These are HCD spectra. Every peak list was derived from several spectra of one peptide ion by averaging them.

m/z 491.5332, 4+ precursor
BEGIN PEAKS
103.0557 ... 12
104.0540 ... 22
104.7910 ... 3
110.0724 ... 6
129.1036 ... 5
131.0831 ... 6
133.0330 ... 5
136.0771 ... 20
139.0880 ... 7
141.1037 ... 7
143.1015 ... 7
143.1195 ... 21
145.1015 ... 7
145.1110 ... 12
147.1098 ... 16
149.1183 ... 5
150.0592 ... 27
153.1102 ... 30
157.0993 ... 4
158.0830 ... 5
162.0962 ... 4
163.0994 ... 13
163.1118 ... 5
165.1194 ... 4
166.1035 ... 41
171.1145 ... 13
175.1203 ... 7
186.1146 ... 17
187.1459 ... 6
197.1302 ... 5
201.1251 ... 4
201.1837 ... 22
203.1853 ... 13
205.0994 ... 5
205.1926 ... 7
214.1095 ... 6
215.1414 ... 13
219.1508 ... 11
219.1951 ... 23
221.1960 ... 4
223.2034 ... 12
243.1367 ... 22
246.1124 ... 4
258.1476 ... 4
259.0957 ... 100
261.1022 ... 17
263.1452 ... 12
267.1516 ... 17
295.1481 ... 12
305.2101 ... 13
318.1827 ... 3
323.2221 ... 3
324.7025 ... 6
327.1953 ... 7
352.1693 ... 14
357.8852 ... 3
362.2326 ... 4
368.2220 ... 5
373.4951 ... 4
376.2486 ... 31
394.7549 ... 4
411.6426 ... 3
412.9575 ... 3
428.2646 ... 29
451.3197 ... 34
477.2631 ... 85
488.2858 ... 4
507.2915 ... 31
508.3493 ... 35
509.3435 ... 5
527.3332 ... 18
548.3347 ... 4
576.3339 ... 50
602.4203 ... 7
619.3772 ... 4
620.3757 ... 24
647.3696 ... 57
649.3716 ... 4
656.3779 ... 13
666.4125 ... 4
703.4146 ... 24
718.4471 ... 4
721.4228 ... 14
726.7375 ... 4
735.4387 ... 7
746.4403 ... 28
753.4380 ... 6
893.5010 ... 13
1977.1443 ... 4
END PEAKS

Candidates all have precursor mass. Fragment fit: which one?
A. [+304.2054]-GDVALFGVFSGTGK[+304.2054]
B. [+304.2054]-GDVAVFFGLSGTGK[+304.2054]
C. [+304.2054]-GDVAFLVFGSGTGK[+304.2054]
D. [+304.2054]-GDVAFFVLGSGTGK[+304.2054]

Answer: B

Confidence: secure, 99%
Annotation:
mz,ion
246.1124,int SGT
258.1476,int GLS
305.2101,cleaved tag
318.1827,int AVF
324.7025,y(4)-H2O(2+)
352.1693,int FFG
362.2326,b(1)
368.2220,y(5)-H2O(2+)
451.3197,y(1)
477.2631,b(2)
508.3493,y(2)
548.3347,a(3)
576.3339,b(3)
619.3772,a(4)
647.3696,b(4)
666.4125,y(4)
718.4471,a(5)
735.4387,y(5)-H2O
746.4403,b(5)
753.4380,y(5)
893.5010,b(6)